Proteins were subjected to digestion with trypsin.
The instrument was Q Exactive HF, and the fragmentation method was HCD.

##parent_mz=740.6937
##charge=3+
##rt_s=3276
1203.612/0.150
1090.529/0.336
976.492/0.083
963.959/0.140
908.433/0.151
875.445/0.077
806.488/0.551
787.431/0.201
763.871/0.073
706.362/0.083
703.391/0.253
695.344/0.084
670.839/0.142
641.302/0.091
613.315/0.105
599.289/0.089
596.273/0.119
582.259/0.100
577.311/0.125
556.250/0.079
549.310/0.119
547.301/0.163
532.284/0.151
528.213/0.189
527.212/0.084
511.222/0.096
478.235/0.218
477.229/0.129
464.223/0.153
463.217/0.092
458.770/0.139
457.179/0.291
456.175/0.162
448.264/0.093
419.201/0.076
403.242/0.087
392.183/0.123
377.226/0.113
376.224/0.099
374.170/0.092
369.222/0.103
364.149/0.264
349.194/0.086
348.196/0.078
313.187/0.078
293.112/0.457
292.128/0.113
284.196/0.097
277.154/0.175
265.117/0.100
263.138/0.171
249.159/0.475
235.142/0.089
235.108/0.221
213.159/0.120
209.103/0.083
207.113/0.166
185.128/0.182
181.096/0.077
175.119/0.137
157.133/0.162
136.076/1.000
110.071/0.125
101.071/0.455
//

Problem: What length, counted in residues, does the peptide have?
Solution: 21 residues.

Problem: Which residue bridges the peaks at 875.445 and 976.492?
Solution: gap=101.047; residue=threonine (T); residue mass=101.048

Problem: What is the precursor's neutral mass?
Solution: From (m/z − 1.00728) × 3 we get 2219.059 Da.

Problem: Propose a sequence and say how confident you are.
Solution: IYQSTTN(deam)AHINTGDGVGMAIR, 98%

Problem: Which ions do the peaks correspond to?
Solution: {"immonium Q": 101.071, "immonium H": 110.071, "immonium Y": 136.076, "y1": 175.119, "a2": 249.159, "b2": 277.154, "y5": 547.301, "y13(2+)": 670.839, "y7": 703.391, "y14(2+)": 706.362, "y15(2+)": 763.871, "y9": 875.445, "y18(2+)": 908.433, "y19-NH3(2+)": 963.959, "y10": 976.492, "y11": 1090.529, "y12": 1203.612}

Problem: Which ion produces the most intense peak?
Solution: Peak at m/z 136.076, assigned immonium Y: the immonium ion of tyrosine.

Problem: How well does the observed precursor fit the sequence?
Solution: Computed m/z 740.6953, giving -2.2 ppm error.